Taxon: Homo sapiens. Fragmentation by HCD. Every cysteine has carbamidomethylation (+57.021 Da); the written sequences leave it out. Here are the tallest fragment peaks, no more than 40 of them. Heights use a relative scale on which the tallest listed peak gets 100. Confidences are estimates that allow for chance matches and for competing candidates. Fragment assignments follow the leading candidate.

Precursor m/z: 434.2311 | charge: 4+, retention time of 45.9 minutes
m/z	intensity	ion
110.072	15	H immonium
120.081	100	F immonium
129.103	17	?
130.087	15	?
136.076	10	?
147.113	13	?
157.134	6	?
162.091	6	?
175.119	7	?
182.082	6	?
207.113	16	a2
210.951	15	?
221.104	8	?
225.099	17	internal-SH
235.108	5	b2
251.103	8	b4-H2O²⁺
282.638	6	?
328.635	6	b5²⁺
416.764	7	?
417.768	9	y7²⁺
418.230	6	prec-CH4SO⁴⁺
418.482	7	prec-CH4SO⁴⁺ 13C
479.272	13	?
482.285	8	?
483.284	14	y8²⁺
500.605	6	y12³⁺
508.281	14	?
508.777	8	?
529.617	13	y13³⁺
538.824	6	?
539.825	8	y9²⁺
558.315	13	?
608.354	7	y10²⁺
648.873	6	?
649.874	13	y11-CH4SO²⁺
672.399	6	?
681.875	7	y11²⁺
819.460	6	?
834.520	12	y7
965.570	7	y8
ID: FSHM[+15.9949]HLMAFRKISL (confidence 0.99)
Molecular formula: C79H124N22O18S2
Monoisotopic mass: 1732.8905 Da
Organism: Homo sapiens
Observed mass: 1732.895 Da